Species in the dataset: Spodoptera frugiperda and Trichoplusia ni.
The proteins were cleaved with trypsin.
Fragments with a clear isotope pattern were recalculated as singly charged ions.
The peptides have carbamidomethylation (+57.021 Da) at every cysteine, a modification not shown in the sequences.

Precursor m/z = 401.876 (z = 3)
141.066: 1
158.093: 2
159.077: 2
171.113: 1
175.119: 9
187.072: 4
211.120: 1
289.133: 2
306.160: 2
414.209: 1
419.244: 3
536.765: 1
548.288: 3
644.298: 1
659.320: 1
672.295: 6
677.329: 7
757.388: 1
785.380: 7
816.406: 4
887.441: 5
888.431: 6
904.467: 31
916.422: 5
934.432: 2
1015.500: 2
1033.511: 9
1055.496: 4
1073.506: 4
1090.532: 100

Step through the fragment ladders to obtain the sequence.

For precursor m/z 401.876 and charge 3+: neutral mass 1202.606 Da.

y ladder (C-terminus first), start = water + proton (19.018):
y1 175.119: +156.101 = R
y2 306.160: +131.041 = M
y3 419.244: +113.084 = L/I
y4 548.288: +129.044 = E
y5 677.329: +129.041 = E
y7 904.467: +227.138 = a gap that may be A + R, or L/I + N, or Q + V (this step gives no order)
y8 1033.511: +129.044 = E
y9 1090.532: +57.021 = G
From the final y ion to the whole peptide (MH+): 113.08 = L/I

For the b series, read from the N-terminus and start from a proton (1.007):
b2 171.113: +170.106 = a gap that may be A + V, or G + L/I (this step gives no order)
b ion 785.380: +614.267 = a gap of unknown composition
Remaining mass between the last b ion and MH+ - H2O: 400.22 = a gap of unknown composition

Reading, N- to C-terminus: LGE{227.138}EELMR (unresolved stretches are given as masses). I and L are not distinguished.

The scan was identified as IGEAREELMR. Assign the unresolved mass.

AR weighs 227.138, for the gap of 227.138.
The peptide's calculated mass is 1202.608 Da.

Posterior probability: 99%
Peak labels:
- 175.12: y1
- 306.16: y2
- 419.24: y3
- 548.29: y4
- 677.33: y5
- 904.47: y7
- 1033.51: y8
- 1090.53: y9
- 171.11: b2
- 785.38: b7
- 158.09: y1-NH3
- 289.13: y2-NH3
- 659.32: y5-H2O
- 816.41: y6-NH3
- 887.44: y7-NH3
- 1015.50: y8-H2O
- 1073.51: y9-NH3
- 536.77: y9-H2O++
- 757.39: a7
- 159.08: int GE-CO
- 187.07: int GE
- 414.21: int GEAR